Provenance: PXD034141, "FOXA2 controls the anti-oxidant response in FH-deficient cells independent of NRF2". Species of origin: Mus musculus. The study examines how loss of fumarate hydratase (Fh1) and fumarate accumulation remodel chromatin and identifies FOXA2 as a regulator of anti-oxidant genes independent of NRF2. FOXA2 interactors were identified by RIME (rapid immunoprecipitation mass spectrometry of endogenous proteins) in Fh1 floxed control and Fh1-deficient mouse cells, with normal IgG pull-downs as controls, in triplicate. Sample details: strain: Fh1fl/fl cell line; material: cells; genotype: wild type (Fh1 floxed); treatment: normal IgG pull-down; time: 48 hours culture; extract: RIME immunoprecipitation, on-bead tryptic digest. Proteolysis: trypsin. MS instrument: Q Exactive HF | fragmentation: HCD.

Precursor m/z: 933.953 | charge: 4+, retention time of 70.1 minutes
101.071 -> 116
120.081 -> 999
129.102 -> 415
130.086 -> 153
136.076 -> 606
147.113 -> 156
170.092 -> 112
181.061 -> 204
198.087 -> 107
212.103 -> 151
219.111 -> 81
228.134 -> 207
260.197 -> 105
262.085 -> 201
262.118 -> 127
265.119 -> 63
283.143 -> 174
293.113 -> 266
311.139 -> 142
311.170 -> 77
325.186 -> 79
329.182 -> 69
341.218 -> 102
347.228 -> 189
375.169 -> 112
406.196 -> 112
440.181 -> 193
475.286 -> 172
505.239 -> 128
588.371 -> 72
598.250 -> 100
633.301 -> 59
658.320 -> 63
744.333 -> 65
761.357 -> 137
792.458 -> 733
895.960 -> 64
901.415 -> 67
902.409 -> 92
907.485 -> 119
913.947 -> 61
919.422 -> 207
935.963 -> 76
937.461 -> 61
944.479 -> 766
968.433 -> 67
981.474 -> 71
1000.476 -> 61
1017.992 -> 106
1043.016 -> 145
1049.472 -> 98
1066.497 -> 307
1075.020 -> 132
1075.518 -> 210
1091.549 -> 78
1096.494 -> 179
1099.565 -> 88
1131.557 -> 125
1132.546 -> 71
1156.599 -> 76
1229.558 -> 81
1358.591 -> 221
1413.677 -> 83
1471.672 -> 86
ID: FNKDQQSAFYEILNM(ox)PNLNEEQRN(deam)GFIQSLK, high
Modified residues: oxidation on M15 and deamidation on N24 | Elemental formula: C164H250N44O54S | Monoisotopic mass: 3731.7890 Da | Bonds covered: 20 of 30 | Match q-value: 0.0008 | Measured neutral mass: 3731.783 Da | Order taken from the database: F1-N2, K3-D4, S7-A8, N17-R23, G25-F26
Ion assignments:
mz,ion
101.07,immonium Q
120.08,immonium F
129.10,y_1-H2O
130.09,y_1-NH3
136.08,immonium Y
147.11,y_1
212.10,int PN
219.11,int AF
228.13,int LN
260.20,y_2
262.09,int NM(ox)
262.12,b_2
265.12,int YE-CO
283.14,int FY-CO
293.11,int YE
311.14,int FY
311.17,int IQS-H2O
325.19,int PNL
329.18,int IQS
341.22,int ILN
347.23,y_3
375.17,int LNM(ox)
406.20,int YEI
440.18,int FYE
475.29,y_4
505.24,b_4
588.37,y_5
633.30,b_5
744.33,b_6-NH3
761.36,b_6
792.46,y_7
895.96,y_15++
901.42,b_8-H2O
902.41,b_8-NH3
907.49,y_8
919.42,b_8
935.96,y_16-NH3++
944.48,y_16++
1017.99,y_17++
1043.02,y_18-CH4SO++
1049.47,b_9-NH3
1066.50,b_9
1075.02,y_18++
1075.52,y_18++ 13C
1099.57,y_19-CH4SO++
1131.56,y_19++
1229.56,b_10
1358.59,b_11
1471.67,b_12